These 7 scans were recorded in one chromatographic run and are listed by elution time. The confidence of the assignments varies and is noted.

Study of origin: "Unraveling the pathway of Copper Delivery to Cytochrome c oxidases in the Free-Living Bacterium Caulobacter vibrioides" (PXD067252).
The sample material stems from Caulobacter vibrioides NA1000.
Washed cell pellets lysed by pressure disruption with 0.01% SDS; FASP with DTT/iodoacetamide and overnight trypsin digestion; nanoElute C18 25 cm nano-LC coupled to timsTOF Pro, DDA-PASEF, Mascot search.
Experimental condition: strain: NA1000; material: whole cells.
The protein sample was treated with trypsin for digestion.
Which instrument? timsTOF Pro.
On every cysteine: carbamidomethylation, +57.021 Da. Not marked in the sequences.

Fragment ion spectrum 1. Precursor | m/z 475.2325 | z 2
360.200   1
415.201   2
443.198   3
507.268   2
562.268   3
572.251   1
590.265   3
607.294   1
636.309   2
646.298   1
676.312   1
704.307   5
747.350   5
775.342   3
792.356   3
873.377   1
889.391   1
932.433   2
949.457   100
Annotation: no assignments
Best candidate: no reliable match

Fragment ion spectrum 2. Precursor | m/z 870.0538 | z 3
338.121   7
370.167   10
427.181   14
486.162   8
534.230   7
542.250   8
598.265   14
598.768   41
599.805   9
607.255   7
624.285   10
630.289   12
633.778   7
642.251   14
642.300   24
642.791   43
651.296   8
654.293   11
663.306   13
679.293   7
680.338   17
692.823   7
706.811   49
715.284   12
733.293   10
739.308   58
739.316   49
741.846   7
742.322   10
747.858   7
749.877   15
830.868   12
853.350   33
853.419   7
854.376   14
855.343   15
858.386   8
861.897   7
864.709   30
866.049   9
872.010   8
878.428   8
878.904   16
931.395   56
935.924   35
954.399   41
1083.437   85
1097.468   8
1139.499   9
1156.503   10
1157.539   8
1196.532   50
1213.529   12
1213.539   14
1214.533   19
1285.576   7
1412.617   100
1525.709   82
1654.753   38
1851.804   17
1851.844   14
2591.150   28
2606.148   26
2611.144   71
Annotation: no assignments
Best candidate: unknown
Seems to contain ions of: EDTCARPTPGAGAQIETNPGNCYK/3 at m/z 869.72, with b6 (733.293), b8 (931.395), b11 (1156.503), b12 (1213.529), b14 (1412.617), b15 (1525.709), b16 (1654.753)

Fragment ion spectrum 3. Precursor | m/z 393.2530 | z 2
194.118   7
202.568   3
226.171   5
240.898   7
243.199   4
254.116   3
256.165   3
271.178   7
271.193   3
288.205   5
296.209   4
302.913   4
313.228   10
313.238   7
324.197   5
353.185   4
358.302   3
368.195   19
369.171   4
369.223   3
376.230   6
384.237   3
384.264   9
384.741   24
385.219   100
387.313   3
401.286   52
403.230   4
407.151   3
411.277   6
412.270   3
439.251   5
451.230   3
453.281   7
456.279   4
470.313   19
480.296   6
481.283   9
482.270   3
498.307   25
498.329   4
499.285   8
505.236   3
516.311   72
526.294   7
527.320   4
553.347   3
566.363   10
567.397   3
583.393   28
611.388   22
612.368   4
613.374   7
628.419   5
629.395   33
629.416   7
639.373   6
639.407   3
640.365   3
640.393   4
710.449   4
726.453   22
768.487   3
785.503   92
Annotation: no assignments
Best candidate: no reliable match

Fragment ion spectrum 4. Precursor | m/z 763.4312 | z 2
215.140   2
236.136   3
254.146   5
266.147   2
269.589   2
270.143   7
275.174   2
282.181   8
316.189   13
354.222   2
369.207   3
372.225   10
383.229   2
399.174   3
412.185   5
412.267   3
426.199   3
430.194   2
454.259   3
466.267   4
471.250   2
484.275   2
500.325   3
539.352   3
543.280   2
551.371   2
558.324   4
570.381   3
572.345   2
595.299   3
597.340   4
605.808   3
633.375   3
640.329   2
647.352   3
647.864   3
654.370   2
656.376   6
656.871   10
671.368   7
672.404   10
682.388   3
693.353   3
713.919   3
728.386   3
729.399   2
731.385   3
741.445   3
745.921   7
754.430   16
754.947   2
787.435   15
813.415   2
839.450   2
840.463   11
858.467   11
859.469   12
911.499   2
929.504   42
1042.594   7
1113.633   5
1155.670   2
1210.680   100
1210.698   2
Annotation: y3 +AGK (275.174), y4 +P (372.225), y5 +K (500.325), y7 +TA (672.404), y8 +D (787.435), y9 +A (858.467), y10 +A (929.504), y11 +I (1042.594), y12 +A (1113.633), y13 +P (1210.680), y14++ +T (656.376), b2 +TL (215.140), b3 +T (316.189), b5 +PA (484.275), y9-H2O (840.463), y10-H2O (911.499), y13-NH3++ (597.340), y14-H2O++ (647.352), y14-NH3++ (647.864), b5-H2O (466.267), precursor-H2O++ (754.430), TPA internal (270.143), PAI internal (282.181), LTPA internal (383.229), y9 13C (859.469)
Best candidate: TLTPAIAADTAKPAGK (probable)

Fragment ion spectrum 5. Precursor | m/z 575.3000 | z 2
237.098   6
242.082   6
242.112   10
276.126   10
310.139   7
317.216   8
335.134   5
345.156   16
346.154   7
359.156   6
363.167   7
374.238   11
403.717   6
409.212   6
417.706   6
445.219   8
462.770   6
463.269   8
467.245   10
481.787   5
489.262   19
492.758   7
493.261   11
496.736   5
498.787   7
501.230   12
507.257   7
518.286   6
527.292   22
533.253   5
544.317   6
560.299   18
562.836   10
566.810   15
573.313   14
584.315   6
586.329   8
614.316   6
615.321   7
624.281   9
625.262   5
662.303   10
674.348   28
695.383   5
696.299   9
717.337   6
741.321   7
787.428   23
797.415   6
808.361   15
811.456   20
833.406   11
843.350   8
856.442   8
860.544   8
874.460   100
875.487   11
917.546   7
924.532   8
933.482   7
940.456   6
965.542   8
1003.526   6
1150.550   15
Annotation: no assignments
Best candidate: no peptide assigned

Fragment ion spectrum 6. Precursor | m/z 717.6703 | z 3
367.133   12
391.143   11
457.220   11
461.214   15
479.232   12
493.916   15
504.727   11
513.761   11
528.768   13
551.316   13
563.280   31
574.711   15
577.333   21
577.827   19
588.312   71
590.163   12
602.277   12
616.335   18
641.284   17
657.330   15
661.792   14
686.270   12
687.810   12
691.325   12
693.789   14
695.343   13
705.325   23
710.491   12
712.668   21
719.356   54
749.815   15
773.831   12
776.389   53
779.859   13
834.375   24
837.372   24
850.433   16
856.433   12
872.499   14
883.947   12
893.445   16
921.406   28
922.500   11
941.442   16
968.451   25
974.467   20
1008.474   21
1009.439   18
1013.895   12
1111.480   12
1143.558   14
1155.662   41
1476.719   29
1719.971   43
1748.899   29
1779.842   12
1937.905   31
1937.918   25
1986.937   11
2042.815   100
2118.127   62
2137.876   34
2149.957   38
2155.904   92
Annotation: no assignments
Best candidate: unidentified

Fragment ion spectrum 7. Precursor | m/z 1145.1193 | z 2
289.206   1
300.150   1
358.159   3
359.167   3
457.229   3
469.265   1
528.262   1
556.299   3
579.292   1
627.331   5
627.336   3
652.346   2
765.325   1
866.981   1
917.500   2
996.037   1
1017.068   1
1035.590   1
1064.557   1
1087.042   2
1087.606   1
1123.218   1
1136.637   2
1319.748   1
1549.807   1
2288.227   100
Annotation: no assignments
Best candidate: not identified
Seems to contain ions of: DIEVVAINDLGPVETNAHLLR/2 at m/z 1144.62, with b3 (358.159), b4 (457.229), b5 (556.299), b6 (627.336), y12 (1319.748)